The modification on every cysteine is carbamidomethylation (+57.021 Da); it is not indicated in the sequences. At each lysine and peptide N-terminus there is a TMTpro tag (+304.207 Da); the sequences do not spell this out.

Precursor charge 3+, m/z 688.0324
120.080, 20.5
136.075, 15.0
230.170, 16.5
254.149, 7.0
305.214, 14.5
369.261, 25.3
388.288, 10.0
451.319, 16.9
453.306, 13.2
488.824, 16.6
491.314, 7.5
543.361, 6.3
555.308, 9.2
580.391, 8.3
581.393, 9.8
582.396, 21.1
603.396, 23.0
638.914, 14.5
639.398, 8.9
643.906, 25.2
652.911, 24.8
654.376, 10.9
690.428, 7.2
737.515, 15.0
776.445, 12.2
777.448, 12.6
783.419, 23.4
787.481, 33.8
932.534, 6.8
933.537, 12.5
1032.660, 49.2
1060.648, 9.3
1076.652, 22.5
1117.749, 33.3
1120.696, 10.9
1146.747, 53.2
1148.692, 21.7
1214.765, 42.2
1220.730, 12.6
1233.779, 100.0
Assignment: YSVEFSEEPFGVIVR [90%]
Modified residues: only the fixed ones; Formula: C90[13C]7H145N19[15N]2O28; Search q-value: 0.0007; Protein match: Lysosomal alpha-glucosidase (Gaa, P70699); Position in protein: 209-223; Protein's organism: Mus musculus; Residues whose order the peaks leave open: Y1-S2, F5-E8, G11-R15
Fragment assignments:
m/z 120.080: Imm-F
m/z 136.075: Imm-Y
m/z 305.214: intact tag
m/z 369.261: y3-H2O
m/z 543.361: y5
m/z 555.308: b2
m/z 654.376: b3
m/z 690.428: y6
m/z 783.419: b4
m/z 787.481: y7

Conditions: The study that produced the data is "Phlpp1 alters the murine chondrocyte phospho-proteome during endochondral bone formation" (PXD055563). Species: Mus musculus. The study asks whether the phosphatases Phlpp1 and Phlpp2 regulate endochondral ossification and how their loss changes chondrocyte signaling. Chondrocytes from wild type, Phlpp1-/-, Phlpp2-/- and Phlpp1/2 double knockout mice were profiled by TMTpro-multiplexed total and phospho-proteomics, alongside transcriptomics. Experimental condition: material: chondrocytes; extract: total protein (unenriched); fraction: 03. The proteins were cleaved with trypsin. Acquired on Orbitrap Fusion Lumos.